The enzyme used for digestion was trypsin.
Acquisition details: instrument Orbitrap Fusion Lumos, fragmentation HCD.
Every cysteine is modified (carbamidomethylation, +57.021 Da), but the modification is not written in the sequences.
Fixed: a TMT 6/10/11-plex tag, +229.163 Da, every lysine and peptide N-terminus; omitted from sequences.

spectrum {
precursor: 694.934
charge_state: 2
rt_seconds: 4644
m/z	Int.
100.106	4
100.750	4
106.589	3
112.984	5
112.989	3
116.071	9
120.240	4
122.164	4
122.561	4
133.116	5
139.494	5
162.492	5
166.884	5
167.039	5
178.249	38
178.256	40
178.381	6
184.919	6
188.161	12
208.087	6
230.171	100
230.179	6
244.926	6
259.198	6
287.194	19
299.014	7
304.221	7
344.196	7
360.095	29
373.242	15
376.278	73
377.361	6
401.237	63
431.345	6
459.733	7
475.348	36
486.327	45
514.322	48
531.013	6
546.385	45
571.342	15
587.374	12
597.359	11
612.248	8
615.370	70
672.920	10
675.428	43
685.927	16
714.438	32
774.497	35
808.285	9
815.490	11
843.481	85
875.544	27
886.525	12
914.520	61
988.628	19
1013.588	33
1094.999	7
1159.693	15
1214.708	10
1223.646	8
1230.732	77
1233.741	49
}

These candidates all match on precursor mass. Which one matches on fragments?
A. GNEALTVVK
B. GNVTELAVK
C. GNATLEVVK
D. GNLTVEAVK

Selected: D, GNLTVEAVK.

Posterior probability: 99%
Assignments:
230.171: cleaved tag
259.198: a1
287.194: b1
373.242: a2
376.278: y1
401.237: b2
475.348: y2
486.327: a3
514.322: b3
546.385: y3
587.374: a4
597.359: b4-H2O
615.370: b4
675.428: y4
685.927: prec-H2O^2
714.438: b5
774.497: y5
815.490: a6
843.481: b6
875.544: y6
886.525: a7
914.520: b7
988.628: y7
1013.588: b8